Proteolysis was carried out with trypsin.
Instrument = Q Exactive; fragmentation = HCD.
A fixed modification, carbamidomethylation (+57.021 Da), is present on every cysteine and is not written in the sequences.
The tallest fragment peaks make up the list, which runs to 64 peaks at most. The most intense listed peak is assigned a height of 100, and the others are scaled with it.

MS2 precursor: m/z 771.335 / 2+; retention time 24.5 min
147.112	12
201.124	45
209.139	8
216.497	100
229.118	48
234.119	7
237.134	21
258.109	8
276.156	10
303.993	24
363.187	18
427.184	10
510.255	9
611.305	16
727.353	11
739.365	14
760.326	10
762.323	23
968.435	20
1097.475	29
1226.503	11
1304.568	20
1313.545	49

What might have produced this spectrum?
VESEENDQTFSEK (0.99)

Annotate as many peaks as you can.
y1 = 147.112, a2 = 201.124, b2 = 229.118, y2 = 276.156, y3 = 363.187, b4-H2O = 427.184, y4 = 510.255, y5 = 611.305, y6 = 739.365, precursor-H2O++ = 762.323, y8 = 968.435, y9 = 1097.475, y10 = 1226.503, y11 = 1313.545

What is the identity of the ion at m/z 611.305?
That peak, m/z 611.305, is y5: the last 5 residues (TFSEK), charge 1+.

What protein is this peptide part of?
Swi5-dependent recombination DNA repair protein 1 homolog (SFR1, G3MWJ1), residues 169 to 181.